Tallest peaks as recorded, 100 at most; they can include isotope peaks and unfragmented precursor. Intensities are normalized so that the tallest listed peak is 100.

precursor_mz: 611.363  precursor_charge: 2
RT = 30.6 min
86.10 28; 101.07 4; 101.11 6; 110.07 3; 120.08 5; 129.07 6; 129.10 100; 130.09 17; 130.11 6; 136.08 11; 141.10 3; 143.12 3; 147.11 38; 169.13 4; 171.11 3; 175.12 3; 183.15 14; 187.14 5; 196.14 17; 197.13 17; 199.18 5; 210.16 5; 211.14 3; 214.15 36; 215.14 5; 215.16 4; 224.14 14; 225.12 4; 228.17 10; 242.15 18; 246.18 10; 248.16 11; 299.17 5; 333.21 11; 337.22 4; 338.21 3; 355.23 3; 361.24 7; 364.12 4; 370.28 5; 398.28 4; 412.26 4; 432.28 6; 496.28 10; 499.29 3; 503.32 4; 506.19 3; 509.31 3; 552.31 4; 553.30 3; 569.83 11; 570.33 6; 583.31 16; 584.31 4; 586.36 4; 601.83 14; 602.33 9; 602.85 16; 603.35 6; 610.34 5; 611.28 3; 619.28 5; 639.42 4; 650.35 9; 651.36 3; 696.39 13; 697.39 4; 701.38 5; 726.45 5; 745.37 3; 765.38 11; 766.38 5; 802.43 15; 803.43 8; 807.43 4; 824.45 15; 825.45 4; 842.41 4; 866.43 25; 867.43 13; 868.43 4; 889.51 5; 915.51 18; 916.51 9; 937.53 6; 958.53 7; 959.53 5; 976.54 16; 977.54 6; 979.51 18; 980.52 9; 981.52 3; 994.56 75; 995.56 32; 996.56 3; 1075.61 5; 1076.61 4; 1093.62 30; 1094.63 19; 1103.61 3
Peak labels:
- immonium L/I, 86.10
- immonium Q, 101.07
- a1, 101.11
- y1-H2O, 129.10
- y1-NH3, 130.09
- y1-H2O iso1, 130.11
- immonium Y, 136.08
- int(GL-CO), 143.12
- y1, 147.11
- int(GL), 171.11
- b2-H2O, 210.16
- b2-NH3, 211.14
- b2, 228.17
- y2, 246.18
- int(GLQ), 299.17
- y3, 333.21
- a4, 370.28
- b4, 398.28
- int(GLQL), 412.26
- y4, 496.28
- b5-NH3, 509.31
- y5, 583.31
- y5 iso1, 584.31
- p-NH3++, 602.85
- p-NH3++ iso1, 603.35
- b6, 639.42
- y6, 696.39
- y6 iso1, 697.39
- b7, 726.45
- y7-NH3, 807.43
- y7, 824.45
- y7 iso1, 825.45
- b8, 889.51
- y8, 937.53
- b9-H2O, 958.53
- b9-H2O iso1, 959.53
- b9, 976.54
- b9 iso1, 977.54
- y9, 994.56
- y9 iso1, 995.56
- y9 iso2, 996.56
- b10, 1075.61
- b10 iso1, 1076.61
- y10, 1093.62
- y10 iso1, 1094.63
Proposed peptide: KVGLQLSYSVK [0.99]
Mods: none
Formula: C56H96N14O16
Matched intensity: 57%
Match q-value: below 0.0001
Stretches of unproven order: none
Likely interfering peptide: QIITDM[Oxidation]AALTK (2+, m/z 610.83): b2 242.15, y2 248.16, b3 355.23, y3 361.24, y4 432.28, y5 503.32, y6 650.35, y7 765.38, y8 866.43, y9 979.51

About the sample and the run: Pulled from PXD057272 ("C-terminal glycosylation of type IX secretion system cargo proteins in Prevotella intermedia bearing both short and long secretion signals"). Sample species: Prevotella intermedia ATCC 25611 = DSM 20706. Sample conditions: strain: ATCC 25611; medium: brain-heart infusion and tryptic soy broth with hemin, vitamin K and cysteine; time: 24 h growth. The protease here was trypsin. Acquired on Orbitrap Fusion Lumos.